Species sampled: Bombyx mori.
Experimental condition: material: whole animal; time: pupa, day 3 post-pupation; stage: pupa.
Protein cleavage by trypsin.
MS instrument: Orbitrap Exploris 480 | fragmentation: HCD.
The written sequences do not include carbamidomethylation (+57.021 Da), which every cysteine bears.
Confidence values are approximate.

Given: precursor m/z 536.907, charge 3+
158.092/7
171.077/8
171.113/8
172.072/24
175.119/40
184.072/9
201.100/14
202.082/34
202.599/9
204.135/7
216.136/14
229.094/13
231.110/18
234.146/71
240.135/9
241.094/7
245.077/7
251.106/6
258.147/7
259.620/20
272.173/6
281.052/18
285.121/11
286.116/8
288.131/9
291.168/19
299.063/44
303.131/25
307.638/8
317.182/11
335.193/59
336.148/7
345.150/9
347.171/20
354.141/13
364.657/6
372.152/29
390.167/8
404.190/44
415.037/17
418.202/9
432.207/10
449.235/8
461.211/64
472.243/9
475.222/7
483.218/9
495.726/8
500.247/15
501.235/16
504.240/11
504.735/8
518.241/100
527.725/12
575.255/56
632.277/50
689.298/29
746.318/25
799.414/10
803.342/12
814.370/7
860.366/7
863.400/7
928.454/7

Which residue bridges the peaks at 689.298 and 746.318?
Delta = 57.020; match: glycine (G) (residue mass 57.021).

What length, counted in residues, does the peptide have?
Residues: 19.

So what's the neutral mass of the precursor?
A neutral mass of 1607.699 Da follows from (m/z − 1.00728) × 3.

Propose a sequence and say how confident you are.
VKEDYGGGGGGGGGGGGDR 99%

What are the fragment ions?
y1-NH3 (158.092); internal-GGG (172.072); y1 (175.119); y4^2+ (202.599); internal-GGGG (229.094); y5^2+ (231.110); internal-KE-H2O (240.135); internal-ED (245.077); y6-NH3^2+ (251.106); internal-KE (258.147); y6^2+ (259.620); y7^2+ (288.131); y8-H2O^2+ (307.638); y9-H2O^2+ (336.148); y9^2+ (345.150); y3 (347.171); y10-H2O^2+ (364.657); y4 (404.190); y5 (461.211); b4 (472.243); y7 (575.255); y8 (632.277); y9 (689.298); y10 (746.318); y11 (803.342); y12 (860.366); b9 (863.400)

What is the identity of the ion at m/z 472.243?
At m/z 472.243: b4, corresponding to the first 4 residues (VKED), charge 1+.

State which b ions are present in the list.
b4 and b9.